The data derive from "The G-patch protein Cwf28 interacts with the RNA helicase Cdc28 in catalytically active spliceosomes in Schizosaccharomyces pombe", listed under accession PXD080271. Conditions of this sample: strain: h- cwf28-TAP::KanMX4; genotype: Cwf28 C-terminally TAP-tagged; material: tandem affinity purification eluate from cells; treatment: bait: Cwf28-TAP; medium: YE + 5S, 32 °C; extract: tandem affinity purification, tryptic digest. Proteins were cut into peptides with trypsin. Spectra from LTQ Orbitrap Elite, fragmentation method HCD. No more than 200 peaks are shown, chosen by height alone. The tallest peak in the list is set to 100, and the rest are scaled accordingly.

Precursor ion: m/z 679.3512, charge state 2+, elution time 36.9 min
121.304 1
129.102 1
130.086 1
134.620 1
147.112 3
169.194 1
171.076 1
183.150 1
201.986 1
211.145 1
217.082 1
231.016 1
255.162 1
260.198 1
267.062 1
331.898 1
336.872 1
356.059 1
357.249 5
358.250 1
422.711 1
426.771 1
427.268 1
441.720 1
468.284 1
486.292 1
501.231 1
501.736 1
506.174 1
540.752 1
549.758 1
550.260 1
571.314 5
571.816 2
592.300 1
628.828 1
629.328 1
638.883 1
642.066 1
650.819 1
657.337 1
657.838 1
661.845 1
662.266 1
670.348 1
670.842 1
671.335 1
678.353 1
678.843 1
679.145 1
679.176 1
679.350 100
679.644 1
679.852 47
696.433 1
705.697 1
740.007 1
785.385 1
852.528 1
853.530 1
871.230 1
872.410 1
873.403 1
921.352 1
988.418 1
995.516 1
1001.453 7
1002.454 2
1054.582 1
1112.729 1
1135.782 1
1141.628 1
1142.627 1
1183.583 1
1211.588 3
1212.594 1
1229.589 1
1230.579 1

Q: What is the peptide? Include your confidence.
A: TDSSDRPIEPLK [secure, 99%]

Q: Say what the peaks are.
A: 129.102 = y1-H2O; 130.086 = y1-NH3; 147.112 = y1; 183.150 = PI-CO internal; 211.145 = PI internal; 217.082 = b2; 260.198 = y2; 357.249 = y3; 358.250 = y3 iso1; 426.771 = y7++; 427.268 = y7++ iso1; 468.284 = y4-H2O; 486.292 = y4; 501.231 = b9++; 501.736 = b9++ iso1; 506.174 = b5; 540.752 = b10-H2O++; 549.758 = b10++; 550.260 = b10++ iso1; 571.314 = y10++; 571.816 = y10++ iso1; 628.828 = y11++; 629.328 = y11++ iso1; 662.266 = b6; 670.348 = precursor-H2O++; 679.350 = precursor++; 679.852 = precursor++ iso1; 696.433 = y6; 852.528 = y7; 853.530 = y7 iso1; 872.410 = b8; 1001.453 = b9; 1002.454 = b9 iso1; 1054.582 = y9; 1141.628 = y10; 1142.627 = y10 iso1; 1211.588 = b11; 1212.594 = b11 iso1

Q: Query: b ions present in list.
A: b2, b5, b6, b8, b9, b10 and b11.

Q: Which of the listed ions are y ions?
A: y1, y2, y3, y4, y6, y7, y9, y10 and y11.

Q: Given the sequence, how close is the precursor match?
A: The deviation from the calculated m/z of 679.3515 is -0.5 ppm.

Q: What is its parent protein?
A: Peptidyl-prolyl cis-trans isomerase ppi1 (ppi1, P87051), residues 137 to 148.